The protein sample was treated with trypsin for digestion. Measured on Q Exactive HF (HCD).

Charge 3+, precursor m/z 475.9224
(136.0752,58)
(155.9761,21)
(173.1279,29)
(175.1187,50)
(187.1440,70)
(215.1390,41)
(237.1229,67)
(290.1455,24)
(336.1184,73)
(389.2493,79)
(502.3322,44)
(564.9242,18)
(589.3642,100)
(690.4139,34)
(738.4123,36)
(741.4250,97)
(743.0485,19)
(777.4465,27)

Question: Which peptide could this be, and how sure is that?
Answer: ITYGDVSTSITLR (very high)

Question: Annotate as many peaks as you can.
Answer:
136.08 Imm-Y
175.12 y1
187.14 a2
215.14 b2
336.12 YGD internal
389.25 y3
502.33 y4
589.36 y5
690.41 y6
777.45 y7

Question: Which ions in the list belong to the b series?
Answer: b2.